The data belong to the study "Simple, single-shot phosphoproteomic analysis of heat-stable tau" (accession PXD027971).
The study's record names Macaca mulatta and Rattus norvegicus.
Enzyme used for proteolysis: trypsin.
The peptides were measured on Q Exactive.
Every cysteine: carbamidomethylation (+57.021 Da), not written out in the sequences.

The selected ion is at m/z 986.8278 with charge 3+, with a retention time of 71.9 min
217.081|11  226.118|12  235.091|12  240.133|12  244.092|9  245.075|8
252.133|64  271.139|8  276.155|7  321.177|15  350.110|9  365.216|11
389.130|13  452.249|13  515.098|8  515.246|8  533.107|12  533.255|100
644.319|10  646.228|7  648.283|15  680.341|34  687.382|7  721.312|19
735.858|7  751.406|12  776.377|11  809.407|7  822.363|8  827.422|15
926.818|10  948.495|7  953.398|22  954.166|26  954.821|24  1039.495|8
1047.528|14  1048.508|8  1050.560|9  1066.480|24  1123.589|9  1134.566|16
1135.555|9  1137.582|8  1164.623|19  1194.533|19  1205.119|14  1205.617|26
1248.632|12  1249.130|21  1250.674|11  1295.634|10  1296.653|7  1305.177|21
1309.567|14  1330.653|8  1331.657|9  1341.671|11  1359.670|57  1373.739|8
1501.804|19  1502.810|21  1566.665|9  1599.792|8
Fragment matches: y3 +SSK 321.177, y5 +PD 533.255, y6 +D 648.283, y7 +K 776.377, y10 +GTL 1047.528, y11 +S 1134.566, y13 +PQ 1359.670, y13 2+ 680.341, y22 2+ 1205.119, y23 2+ +S 1248.632, y24 2+ +L 1305.177, b3 +T[Phospho]PA 350.110, b14 1599.792, y5-H2O 515.246, y13-H2O 1341.671, y14-NH3 2+ 735.858, y24-NH3 2+ 1296.653, b3-H3PO4 252.133, b4-H3PO4 365.216, b5-H3PO4 452.249, b13-H3PO4 1373.739, b13-H3PO4 2+ 687.382, b14-H3PO4 1501.804, b14-H3PO4 2+ 751.406, b22-H3PO4 2+ 1164.623, p-H3PO4 3+ 954.166, PQ internal 226.118, y22 2+ 13C 1205.617, y23 2+ 13C 1249.130, b14-H3PO4 13C 1502.810
Ranking: {"T[Phospho]PALSPQRPLTTQQPQSGTLKDPDSSK": 0.90}
PTMs: phosphorylation on T1
Elemental formula: C122H205N36O47P
Theoretical neutral mass: 2957.4495 Da
Error: +4.1 ppm
Bond coverage: 10 of 26
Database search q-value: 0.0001